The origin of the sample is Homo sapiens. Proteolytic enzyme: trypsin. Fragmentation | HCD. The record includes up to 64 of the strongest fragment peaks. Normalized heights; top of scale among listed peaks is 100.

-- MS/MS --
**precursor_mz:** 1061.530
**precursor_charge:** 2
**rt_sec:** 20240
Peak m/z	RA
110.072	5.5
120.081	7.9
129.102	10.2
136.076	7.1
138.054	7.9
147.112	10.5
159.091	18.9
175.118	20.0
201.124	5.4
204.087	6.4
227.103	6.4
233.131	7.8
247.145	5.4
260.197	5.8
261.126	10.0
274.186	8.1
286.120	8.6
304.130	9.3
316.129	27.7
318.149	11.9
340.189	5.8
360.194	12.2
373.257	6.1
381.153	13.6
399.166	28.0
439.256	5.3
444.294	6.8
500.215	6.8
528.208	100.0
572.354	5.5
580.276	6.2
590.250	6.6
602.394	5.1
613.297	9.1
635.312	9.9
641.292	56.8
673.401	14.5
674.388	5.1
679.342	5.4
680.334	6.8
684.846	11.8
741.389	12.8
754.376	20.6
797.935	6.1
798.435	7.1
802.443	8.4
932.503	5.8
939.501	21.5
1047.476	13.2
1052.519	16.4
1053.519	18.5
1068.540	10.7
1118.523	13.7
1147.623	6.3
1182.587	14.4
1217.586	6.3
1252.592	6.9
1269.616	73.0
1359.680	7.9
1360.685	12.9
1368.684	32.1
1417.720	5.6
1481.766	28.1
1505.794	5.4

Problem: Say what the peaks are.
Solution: 175.118 y1 +R, 274.186 y2 +V, 373.257 y3 +V, 444.294 y4 +A, 572.354 y5 +Q, 673.401 y6 +T, 802.443 y7 +E, 939.501 y8 +H, 1068.540 y9 +E, 1182.587 y10 +N, 1269.616 y11 +S, 635.312 y11++, 1368.684 y12 +V, 684.846 y12++, 1481.766 y13 +L, 741.389 y13++, 797.935 y14++ +I, 399.166 b3 +[Gln->pyro-Glu]-QTW, 528.208 b4 +E, 641.292 b5 +I, 754.376 b6 +L, 1252.592 y11-NH3, 381.153 b3-H2O, 500.215 a4, 613.297 a5, 1052.519 p-H2O++, 316.129 int WE, 110.072 Imm-H, 159.091 Imm-W, 798.435 y14++ iso1

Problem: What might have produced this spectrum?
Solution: [Gln->pyro-Glu]-QTWEILVSNEHETQAVVR - high, 99%

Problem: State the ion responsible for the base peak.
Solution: The peak at m/z 528.208 is assigned to b4, which represents the first 4 residues (QTWE), charge 1+.

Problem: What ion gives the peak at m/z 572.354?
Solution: The m/z 572.354 peak is y5, meaning the last 5 residues (QAVVR), charge 1+.

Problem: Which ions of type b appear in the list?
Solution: b3, b4, b5 and b6.

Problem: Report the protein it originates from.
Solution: Fascin-3 (FSCN3, Q9NQT6), residues 48 to 65.